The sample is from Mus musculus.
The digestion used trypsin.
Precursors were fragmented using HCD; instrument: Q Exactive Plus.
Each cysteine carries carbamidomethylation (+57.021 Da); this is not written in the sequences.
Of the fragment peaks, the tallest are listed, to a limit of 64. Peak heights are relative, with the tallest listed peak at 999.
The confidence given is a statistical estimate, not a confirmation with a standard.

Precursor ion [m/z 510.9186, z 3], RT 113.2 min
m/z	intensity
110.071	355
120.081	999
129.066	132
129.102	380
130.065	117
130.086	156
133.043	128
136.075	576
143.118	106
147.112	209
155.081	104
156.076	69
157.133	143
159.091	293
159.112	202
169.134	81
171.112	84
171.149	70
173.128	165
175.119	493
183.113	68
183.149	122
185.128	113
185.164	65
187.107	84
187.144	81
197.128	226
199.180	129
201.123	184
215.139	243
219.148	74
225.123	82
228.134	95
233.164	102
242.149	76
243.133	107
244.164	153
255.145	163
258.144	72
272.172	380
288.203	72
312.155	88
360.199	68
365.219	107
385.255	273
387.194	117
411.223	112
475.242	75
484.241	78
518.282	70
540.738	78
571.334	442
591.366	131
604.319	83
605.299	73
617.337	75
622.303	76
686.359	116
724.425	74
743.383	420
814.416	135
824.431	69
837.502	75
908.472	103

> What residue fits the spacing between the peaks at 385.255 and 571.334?
That is a gap of 186.079, so it matches tryptophan (W) (residue mass 186.079).

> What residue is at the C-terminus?
Arginine, i.e. R.

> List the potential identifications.
* ELSVQCAGDWLPR (99%)

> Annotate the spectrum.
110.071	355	none
120.081	999	none
129.066	132	none
129.102	380	none
130.065	117	none
130.086	156	none
133.043	128	imm(C(cam))
136.075	576	none
143.118	106	none
147.112	209	none
155.081	104	none
156.076	69	none
157.133	143	none
159.091	293	imm(W)
159.112	202	none
169.134	81	none
171.112	84	none
171.149	70	none
173.128	165	none
175.119	493	y1
183.113	68	none
183.149	122	none
185.128	113	none
185.164	65	none
187.107	84	none
187.144	81	none
197.128	226	none
199.180	129	none
201.123	184	none
215.139	243	a2
219.148	74	none
225.123	82	b2-H2O
228.134	95	none
233.164	102	none
242.149	76	none
243.133	107	b2
244.164	153	none
255.145	163	y2-NH3
258.144	72	none
272.172	380	y2
288.203	72	none
312.155	88	b3-H2O
360.199	68	none
365.219	107	none
385.255	273	y3
387.194	117	none
411.223	112	b4-H2O
475.242	75	none
484.241	78	none
518.282	70	none
540.738	78	none
571.334	442	y4
591.366	131	none
604.319	83	none
605.299	73	none
617.337	75	none
622.303	76	none
686.359	116	y5
724.425	74	none
743.383	420	y6
814.416	135	y7
824.431	69	none
837.502	75	none
908.472	103	none

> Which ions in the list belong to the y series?
y1, y2, y3, y4, y5, y6 and y7.